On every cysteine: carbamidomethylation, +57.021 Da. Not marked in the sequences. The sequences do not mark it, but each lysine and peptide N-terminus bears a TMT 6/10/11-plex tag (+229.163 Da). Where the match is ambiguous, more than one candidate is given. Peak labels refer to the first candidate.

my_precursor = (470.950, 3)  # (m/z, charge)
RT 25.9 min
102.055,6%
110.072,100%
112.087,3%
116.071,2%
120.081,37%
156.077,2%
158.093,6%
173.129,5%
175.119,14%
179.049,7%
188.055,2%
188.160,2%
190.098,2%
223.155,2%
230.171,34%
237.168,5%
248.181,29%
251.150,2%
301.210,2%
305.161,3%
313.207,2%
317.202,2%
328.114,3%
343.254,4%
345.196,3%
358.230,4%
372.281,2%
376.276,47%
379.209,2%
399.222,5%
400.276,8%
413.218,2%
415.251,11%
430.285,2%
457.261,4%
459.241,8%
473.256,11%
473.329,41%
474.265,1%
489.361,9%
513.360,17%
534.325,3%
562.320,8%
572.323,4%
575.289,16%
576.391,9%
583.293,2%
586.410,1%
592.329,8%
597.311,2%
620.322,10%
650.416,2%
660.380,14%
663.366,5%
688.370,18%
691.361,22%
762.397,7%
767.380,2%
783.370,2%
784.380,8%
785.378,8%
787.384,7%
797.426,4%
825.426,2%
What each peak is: y1 376.276, y2 473.329, y2²⁺ 237.168, y3 586.410, b1 317.202, b2 430.285, b4 688.370, b5 825.426, b5²⁺ 413.218, a4 660.380, immonium E 102.055, immonium H 110.072, tag ion 230.171
Hits:
- SIEEHLPK (0.98)
Mods: only the fixed ones | Elemental formula: C58[13C]8H109N13[15N]2O18 | Cleavages seen: 6 of 7 | Organism: Homo sapiens | Neutral mass: 1409.828 Da

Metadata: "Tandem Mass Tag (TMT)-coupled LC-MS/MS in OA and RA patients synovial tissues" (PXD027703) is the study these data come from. The biological material was derived from Homo sapiens. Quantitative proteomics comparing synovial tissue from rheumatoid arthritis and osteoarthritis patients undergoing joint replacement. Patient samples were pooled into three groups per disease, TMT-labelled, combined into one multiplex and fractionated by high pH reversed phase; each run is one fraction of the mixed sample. Enzymatic digestion was performed using trypsin. Note that the data were acquired on Q Exactive with HCD fragmentation.